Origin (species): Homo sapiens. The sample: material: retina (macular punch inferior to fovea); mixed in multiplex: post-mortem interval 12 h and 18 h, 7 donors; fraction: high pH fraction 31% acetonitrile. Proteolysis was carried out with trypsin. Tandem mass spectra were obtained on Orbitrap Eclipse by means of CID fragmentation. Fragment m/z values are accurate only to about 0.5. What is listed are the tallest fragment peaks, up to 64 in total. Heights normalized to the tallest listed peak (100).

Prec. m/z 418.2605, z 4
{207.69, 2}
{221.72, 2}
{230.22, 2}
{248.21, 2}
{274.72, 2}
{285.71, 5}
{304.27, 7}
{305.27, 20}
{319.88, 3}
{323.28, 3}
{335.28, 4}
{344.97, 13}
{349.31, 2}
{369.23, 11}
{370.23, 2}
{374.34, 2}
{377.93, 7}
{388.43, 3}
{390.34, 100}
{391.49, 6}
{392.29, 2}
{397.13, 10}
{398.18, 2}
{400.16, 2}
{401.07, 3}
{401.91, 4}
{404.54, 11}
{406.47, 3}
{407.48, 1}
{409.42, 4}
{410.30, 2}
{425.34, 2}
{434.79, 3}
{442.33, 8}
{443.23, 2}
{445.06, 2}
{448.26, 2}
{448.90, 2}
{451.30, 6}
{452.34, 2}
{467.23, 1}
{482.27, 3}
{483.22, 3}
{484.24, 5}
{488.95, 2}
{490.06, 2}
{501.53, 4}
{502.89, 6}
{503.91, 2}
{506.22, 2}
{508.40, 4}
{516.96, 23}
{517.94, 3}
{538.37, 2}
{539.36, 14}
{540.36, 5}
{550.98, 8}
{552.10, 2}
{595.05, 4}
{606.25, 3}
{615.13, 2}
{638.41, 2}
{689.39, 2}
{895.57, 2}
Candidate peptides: {"(+304.21)-HQVLLHVGLPPR": 0.99}
Chemical formula: C71[13C]7H129N21[15N]2O17; Bonds covered: 8 of 11; Protein: Ciliary neurotrophic factor receptor subunit alpha (CNTFR, P26992); Residues: 99-110; Organism: Homo sapiens
Assignments: 516.96 is b6 2+, 539.36 is y5, 344.97 is b6 3+, 369.23 is y3, 397.13 is b8 3+, 442.33 is b1, 550.98 is y10 2+, 540.36 is y5 isotope, 501.53 is y9 2+, 595.05 is b8 2+, 319.88 is y6 2+, 482.27 is y4, 388.43 is y7 2+, 370.23 is y3 isotope, 638.41 is y6, 615.13 is y11 2+, 443.23 is b1 isotope